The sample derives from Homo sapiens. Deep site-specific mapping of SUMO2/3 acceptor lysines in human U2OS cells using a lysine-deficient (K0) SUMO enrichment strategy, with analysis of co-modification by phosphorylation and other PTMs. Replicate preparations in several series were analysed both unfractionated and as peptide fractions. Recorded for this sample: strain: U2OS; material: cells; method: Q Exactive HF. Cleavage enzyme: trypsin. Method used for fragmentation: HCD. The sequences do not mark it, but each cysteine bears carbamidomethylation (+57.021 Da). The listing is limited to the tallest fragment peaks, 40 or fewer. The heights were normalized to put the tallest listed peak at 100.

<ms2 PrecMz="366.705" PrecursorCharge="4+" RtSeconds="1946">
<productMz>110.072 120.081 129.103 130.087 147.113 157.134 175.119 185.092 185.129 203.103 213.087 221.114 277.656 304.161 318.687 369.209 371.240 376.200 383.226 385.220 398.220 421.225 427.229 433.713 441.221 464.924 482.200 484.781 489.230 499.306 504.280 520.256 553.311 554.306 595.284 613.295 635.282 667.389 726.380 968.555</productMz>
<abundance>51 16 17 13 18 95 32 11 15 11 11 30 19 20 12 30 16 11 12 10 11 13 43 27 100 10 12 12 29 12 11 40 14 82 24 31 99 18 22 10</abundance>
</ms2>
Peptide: ALSSHSTLIIHER
Confidence: 99%
Chemical formula: C63H106N20O20; Calculated monoisotopic mass: 1462.7892 Da; Explained intensity: 55%; Cleavages seen: 10 of 12; Stretches of unproven order: S6-L8
Fragment ions:
441.221  y3
157.134  a2
554.306  y4
110.072  immonium H
427.229  y11^3
175.119  y1
221.114  y3^2
369.209  y9^3
304.161  y2
277.656  y4^2
667.389  y5
185.129  b2
553.311  y9^2
484.781  y8^2
398.220  y10^3
464.924  y12^3
968.555  y8